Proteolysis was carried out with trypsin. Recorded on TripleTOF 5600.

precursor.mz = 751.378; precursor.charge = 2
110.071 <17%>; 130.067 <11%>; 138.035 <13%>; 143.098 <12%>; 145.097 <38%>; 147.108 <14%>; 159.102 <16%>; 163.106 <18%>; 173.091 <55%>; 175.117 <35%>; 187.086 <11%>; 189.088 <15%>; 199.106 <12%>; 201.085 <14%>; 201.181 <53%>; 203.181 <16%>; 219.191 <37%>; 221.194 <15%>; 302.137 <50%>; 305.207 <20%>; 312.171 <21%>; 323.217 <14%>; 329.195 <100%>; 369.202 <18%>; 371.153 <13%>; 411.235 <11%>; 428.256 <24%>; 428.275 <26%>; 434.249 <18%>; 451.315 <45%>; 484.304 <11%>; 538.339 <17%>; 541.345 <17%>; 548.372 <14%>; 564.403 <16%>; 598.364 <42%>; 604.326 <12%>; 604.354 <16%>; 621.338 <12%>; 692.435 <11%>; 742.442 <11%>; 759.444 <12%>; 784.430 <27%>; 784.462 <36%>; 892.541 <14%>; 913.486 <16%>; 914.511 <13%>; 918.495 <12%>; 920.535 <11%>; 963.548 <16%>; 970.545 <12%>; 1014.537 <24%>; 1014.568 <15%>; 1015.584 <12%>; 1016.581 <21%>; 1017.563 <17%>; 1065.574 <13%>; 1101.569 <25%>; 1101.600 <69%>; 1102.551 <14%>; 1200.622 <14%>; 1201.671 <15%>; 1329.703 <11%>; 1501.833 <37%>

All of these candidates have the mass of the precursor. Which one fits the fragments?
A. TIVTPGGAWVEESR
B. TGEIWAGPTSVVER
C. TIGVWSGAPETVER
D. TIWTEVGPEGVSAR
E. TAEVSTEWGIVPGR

E, TAEVSTEWGIVPGR. Counting the matched b and y ions gives 1 for A, 2 for B, 1 for C, 2 for D and 12 for E.

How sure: almost certain, 99%
Peaks accounted for: y1 175.12, y3 329.20, y4 428.26, y5 541.35, y6 598.36, y8 913.49, y9 1014.54, y10 1101.57, y11 1200.62, y12 1329.70, b2 173.09, b3 302.14, y3-NH3 312.17, y4-NH3 411.24, a2 145.10